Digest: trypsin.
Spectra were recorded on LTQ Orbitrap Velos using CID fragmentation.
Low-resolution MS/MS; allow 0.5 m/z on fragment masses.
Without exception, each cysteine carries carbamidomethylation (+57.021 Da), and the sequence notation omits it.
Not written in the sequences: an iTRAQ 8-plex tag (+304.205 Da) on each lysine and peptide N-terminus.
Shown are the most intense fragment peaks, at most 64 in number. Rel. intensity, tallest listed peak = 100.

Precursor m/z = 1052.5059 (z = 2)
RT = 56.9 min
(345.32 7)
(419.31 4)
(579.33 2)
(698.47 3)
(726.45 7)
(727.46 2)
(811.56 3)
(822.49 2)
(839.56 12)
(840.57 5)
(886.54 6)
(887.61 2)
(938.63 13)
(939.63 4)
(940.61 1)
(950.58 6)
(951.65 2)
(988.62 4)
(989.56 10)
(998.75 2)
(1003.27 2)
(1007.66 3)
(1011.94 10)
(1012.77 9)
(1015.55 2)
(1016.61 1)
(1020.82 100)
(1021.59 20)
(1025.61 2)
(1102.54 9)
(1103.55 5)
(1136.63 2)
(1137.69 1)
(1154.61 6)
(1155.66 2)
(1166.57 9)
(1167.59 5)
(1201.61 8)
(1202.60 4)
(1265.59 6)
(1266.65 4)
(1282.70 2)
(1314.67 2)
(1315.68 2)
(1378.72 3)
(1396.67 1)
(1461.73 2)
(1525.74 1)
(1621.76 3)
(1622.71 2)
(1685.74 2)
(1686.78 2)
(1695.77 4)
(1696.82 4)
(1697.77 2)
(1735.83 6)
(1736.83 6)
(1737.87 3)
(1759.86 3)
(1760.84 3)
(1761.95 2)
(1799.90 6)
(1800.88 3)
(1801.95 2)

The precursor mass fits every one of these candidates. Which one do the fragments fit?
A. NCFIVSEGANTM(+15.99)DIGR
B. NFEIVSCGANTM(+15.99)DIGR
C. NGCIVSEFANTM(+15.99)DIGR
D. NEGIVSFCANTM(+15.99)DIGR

Answer: A
b and y ion matches: 18 for A, 9 for B, 7 for C and 7 for D.

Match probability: 0.99
Peak identities:
345.32  y3+
419.31  b1+
579.33  b2+
698.47  a3+
726.45  b3+
727.46  b3+ 13C
811.56  a4+
839.56  b4+
840.57  b4+ 13C
938.63  b5+
939.63  b5+ 13C
950.58  y9+
951.65  y9+ 13C
1007.66  b6-H2O+
1025.61  b6+
1136.63  b7-H2O+
1154.61  b7+
1155.66  b7+ 13C
1166.57  y11+
1167.59  y11+ 13C
1282.70  b9+
1396.67  b10+
1685.74  y15+
1686.78  y15+ 13C
1759.86  b13+
1760.84  b13+ 13C